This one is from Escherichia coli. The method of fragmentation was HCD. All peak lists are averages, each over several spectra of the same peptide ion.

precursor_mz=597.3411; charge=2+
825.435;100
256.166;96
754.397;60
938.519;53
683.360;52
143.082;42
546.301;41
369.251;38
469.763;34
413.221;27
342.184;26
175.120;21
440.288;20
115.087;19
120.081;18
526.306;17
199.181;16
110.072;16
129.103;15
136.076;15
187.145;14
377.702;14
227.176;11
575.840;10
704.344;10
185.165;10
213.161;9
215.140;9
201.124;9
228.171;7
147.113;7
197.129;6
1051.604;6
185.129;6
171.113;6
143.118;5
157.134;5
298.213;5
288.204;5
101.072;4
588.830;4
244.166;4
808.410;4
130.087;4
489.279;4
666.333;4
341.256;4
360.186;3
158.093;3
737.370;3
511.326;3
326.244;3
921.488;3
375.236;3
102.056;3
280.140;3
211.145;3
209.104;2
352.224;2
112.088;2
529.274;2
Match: (carb)-VIIAAHGNSLR - confident
Elemental formula: C51H88N18O15
Calculated monoisotopic mass: 1192.6677 Da
Bond coverage: 10 of 10
From protein: 2,3-bisphosphoglycerate-dependent phosphoglycerate mutase (gpmA, P62707)
Species: Escherichia coli
Residues whose order the peaks leave open: none
Peak assignments:
  175.12 y(1)
  288.20 y(2)
  375.24 y(3)
  489.28 y(4)
  546.30 y(5)
  683.36 y(6)
  342.18 y(6)(2+)
  754.40 y(7)
  377.70 y(7)(2+)
  825.44 y(8)
  413.22 y(8)(2+)
  938.52 y(9)
  469.76 y(9)(2+)
  1051.60 y(10)
  526.31 y(10)(2+)
  143.08 b(1)
  256.17 b(2)
  369.25 b(3)
  440.29 b(4)
  511.33 b(5)
  158.09 y(1)-17
  529.27 y(5)-17
  666.33 y(6)-17
  737.37 y(7)-17
  808.41 y(8)-17
  921.49 y(9)-17
  115.09 a(1)
  228.17 a(2)
  341.26 a(3)
  588.83 parent-17(2+)
  157.13 IA-28 internal
  185.13 IA internal
  199.18 II-28 internal
  201.12 SL internal
  209.10 AH internal
  227.18 II internal
  280.14 AAH internal
  298.21 IIA internal
  110.07 immonium H
  112.09 immonium R-17